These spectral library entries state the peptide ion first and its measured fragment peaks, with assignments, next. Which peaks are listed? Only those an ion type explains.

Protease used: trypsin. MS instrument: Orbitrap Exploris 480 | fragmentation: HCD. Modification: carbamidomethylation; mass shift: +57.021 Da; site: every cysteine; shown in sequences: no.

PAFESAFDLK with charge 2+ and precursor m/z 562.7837
102.055	69 (immonium E)
120.081	357 (immonium F)
129.102	475 (y1-H2O)
130.086	116 (y1-NH3)
141.102	949 (a2)
147.112	248 (y1)
169.097	969 (b2)
242.186	61 (y2-H2O)
260.196	451 (y2)
263.103	40 (internal-FD)
277.118	103 (internal-FE)
316.164	188 (b3)
334.136	39 (internal-AFD)
375.221	140 (y3)
421.171	61 (internal-SAFD)
445.209	135 (b4)
522.292	96 (y4)
593.325	66 (y5)
603.278	60 (b6)
680.362	375 (y6)
791.385	43 (y7-H2O)
809.401	369 (y7)
865.374	236 (b8)
938.449	46 (y8-H2O)
956.470	999 (y8)
1027.508	743 (y9)
Posterior probability: 99%

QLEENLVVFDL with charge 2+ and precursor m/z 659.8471
101.071	74 (a1)
102.055	99 (immonium E)
120.080	999 (immonium F)
132.101	226 (y1)
229.117	71 (y2-H2O)
235.107	165 (internal-FD-CO)
242.149	63 (b2)
247.125	482 (y2)
263.102	509 (internal-FD)
362.169	189 (internal-VFD)
394.196	208 (y3)
597.250	65 (b5-NH3)
614.273	101 (b5)
709.343	90 (b6-H2O)
710.333	298 (b6-NH3)
727.359	383 (b6)
808.415	125 (b7-H2O)
809.403	231 (b7-NH3)
826.426	352 (b7)
907.484	77 (b8-H2O)
908.474	110 (b8-NH3)
925.499	144 (b8)
Posterior probability: 99%

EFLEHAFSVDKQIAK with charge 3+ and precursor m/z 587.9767
101.071	244 (immonium Q)
102.055	476 (a1)
110.071	350 (immonium H)
120.081	608 (immonium F)
129.102	968 (y1-H2O)
130.086	200 (y1-NH3)
147.113	424 (y1)
218.149	150 (y2)
249.124	427 (a2)
277.118	144 (b2)
581.974	999 (parent-H2O+++)
622.342	404 (y11++)
686.863	289 (y12++)
702.419	244 (y6)
709.329	159 (b6-H2O)
743.407	460 (y13++)
888.517	147 (y8)
Posterior probability: 99%